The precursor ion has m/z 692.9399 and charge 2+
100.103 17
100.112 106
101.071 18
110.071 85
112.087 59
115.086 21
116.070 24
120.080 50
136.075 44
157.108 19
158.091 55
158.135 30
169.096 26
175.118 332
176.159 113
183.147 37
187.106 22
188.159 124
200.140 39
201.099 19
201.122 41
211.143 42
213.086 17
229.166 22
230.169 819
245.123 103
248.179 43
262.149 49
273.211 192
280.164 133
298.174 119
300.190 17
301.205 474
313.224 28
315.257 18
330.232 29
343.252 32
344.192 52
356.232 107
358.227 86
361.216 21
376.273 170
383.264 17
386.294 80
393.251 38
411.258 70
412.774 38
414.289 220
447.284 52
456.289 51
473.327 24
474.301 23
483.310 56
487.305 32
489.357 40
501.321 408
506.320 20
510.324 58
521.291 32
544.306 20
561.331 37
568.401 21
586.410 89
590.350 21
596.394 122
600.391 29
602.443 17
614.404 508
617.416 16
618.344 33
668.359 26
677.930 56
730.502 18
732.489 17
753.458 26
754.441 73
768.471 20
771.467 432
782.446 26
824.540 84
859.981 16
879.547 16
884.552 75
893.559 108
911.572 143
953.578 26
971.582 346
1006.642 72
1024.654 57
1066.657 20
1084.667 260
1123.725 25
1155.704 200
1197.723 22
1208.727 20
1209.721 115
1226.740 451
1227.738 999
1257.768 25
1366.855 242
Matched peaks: 112.087 is Imm-R-NH3; 157.108 is y(1)-H2O; 158.091 is y(1)-NH3; 169.096 is int. VS-H2O; 175.118 is y(1); 183.147 is int. IP-CO; 187.106 is int. VS; 201.122 is int. IS; 211.143 is int. IP; 230.169 is tag ion; 245.123 is y(2)-NH3; 262.149 is y(2); 273.211 is a(1); 280.164 is int. SIP-H2O; 298.174 is int. SIP; 300.190 is int. SLV; 301.205 is b(1); 344.192 is y(3)-NH3; 361.216 is y(3); 386.294 is a(2); 411.258 is int. ISIP; 414.289 is b(2); 456.289 is y(4)-H2O; 473.327 is a(3); 474.301 is y(4); 483.310 is b(3)-H2O; 501.321 is b(3); 510.324 is int. PLSLV; 544.306 is y(5)-NH3; 561.331 is y(5); 586.410 is a(4); 596.394 is b(4)-H2O; 614.404 is b(4); 753.458 is y(7)-H2O; 754.441 is y(7)-NH3; 771.467 is y(7); 824.540 is b(6); 884.552 is y(8); 893.559 is b(7)-H2O; 911.572 is b(7); 953.578 is y(9)-H2O; 971.582 is y(9); 1006.642 is b(8)-H2O; 1024.654 is b(8); 1066.657 is y(10)-H2O; 1084.667 is y(10); 1123.725 is b(9)
Best match: [TMT6plex]-AISIPLSLVSR
Conf.: 0.99
Could also be: none
PTMs: a TMT 6/10/11-plex tag on the N-terminus
Molecular formula: C60[13C]4H114N15[15N]O17
Calculated monoisotopic mass: 1383.8652 Da
Matched intensity: 61%
Bond coverage: 9 of 10
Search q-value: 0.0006
Residues whose order the peaks leave open: P5-L6

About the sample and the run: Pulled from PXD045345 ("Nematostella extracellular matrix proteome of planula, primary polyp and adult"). In terms of species, the sample is from Nematostella vectensis. Recorded for this sample: material: decellularized mesoglea (extracellular matrix). Digestion was done with trypsin. MS used: Q Exactive.